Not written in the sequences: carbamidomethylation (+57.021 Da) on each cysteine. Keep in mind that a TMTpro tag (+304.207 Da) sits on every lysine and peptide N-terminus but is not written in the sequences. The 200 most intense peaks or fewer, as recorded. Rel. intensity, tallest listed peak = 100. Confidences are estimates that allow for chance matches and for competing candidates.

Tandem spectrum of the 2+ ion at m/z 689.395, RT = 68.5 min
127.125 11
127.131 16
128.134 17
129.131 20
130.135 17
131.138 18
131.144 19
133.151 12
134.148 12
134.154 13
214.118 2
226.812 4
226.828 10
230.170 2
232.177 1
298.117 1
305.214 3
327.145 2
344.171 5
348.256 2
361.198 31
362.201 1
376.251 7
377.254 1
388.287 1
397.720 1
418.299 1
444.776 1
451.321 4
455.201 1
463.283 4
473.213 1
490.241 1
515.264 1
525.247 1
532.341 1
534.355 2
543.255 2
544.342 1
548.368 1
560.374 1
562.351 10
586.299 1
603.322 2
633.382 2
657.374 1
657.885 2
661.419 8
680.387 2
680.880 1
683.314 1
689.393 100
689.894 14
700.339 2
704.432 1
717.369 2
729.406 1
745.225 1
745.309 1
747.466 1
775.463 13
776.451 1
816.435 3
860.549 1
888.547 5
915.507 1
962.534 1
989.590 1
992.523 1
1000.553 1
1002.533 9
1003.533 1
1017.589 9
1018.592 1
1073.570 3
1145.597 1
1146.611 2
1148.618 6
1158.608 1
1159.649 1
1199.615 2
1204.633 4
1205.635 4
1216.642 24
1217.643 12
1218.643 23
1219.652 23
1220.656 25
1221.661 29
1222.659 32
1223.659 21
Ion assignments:
y2 361.20
y3 490.24
y4 603.32
y5 717.37
y6 816.44
y7 915.51
y8 1002.53
b1 376.25
b2 463.28
b3 562.35
b4 661.42
b5 775.46
b6 888.55
b7 1017.59
y2-NH3 344.17
y3-NH3 473.21
y4-NH3 586.30
y5-NH3 700.34
b3-H2O 544.34
b7-NH3 1000.55
a1 348.26
a3 534.36
a5 747.47
a6 860.55
a7 989.59
precursor-H2O++ 680.39
precursor-NH3++ 680.88
precursor++ 689.39
int(NIEW) 543.26
cleaved tag 305.21
reporter ion 127.13
reporter ion 127.13
reporter ion 128.13
reporter ion 129.13
reporter ion 130.14
reporter ion 131.14
reporter ion 131.14
reporter ion 133.15
reporter ion 134.15
reporter ion 134.15
y2 isotope 362.20
b1 isotope 377.25
precursor++ isotope 689.89
y8 isotope 1003.53
b7 isotope 1018.59
Candidates, best first:
  ASVVNIEWR: 99%
Mods: only the fixed ones; Explained intensity: 61%; Bonds covered: 7 of 8; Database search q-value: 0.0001; Organism: Bdellovibrio bacteriovorus; Precursor neutral mass: 1376.775 Da; Stretches of unproven order: W8-R9

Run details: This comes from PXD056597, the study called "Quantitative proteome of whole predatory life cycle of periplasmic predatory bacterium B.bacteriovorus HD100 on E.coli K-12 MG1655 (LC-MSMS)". The biological material was derived from Bdellovibrio bacteriovorus HD100. The sample: strain: HD100 and K-12 MG1655; material: cell pellet; genotype: wild type; medium: Ca/HEPES buffer. Digestion was done with trypsin. The data come from Orbitrap Fusion Lumos.